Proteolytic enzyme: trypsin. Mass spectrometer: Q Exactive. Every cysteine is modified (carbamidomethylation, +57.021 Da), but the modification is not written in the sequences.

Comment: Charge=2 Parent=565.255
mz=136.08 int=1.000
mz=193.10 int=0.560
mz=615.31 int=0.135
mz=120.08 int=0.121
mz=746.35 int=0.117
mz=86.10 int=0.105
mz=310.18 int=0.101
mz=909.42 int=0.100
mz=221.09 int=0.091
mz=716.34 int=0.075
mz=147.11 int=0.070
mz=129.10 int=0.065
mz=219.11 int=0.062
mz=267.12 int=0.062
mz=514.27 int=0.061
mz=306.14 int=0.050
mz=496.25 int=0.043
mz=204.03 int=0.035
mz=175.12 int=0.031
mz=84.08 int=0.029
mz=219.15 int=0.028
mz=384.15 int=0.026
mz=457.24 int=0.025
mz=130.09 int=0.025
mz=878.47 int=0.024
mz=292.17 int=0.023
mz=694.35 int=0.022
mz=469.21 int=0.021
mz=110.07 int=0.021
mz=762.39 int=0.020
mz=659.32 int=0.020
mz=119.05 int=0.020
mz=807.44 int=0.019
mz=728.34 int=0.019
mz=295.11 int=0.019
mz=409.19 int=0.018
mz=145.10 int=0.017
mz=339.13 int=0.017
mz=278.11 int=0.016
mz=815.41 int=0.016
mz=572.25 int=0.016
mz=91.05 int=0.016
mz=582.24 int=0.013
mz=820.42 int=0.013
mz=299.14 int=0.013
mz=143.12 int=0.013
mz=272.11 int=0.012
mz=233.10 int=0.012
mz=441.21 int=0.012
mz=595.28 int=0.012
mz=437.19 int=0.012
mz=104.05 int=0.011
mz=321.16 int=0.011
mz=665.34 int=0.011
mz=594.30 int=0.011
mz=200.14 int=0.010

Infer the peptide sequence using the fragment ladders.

The uncharged mass of the precursor at m/z 565.255 (2+) is 1128.495 Da.

y series, read from the C-terminus, starting from water plus a proton (19.018):
y1 147.11: +128.09 = K
y2 310.18: +163.07 = Y
y3 457.24: +147.06 = F
y4 514.27: +57.03 = G
y5 615.31: +101.04 = T
y6 746.35: +131.04 = M
y7 909.42: +163.07 = Y
From the last y ion to the intact peptide (MH+): 220.08 = a gap that fits G + Y (order open)

b ions, from the N-terminus, starting at a proton (1.007):
b2 221.09: +220.08 = a gap that fits G + Y (order open)
b3 384.15: +163.06 = Y

Partial sequence: {220.08}YMTGFYK.

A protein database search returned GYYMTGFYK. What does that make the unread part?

220.08 Da is GY, whose residues add up to 220.085.
Whole peptide: calculated 1128.495 Da, measured 1128.495.

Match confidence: high
Peak annotations:
84.08,Imm-K-NH3
104.05,Imm-M
120.08,Imm-F
129.10,y1-H2O
130.09,y1-NH3
136.08,Imm-Y
147.11,y1
193.10,a2
221.09,b2
233.10,internal-MT
267.12,internal-YM-CO
292.17,y2-H2O
295.11,internal-YM
306.14,internal-TGF
310.18,y2
384.15,b3
437.19,internal-MTGF
457.24,y3
469.21,internal-TGFY
496.25,y4-H2O
514.27,y4
615.31,y5
728.34,y6-H2O
746.35,y6
909.42,y7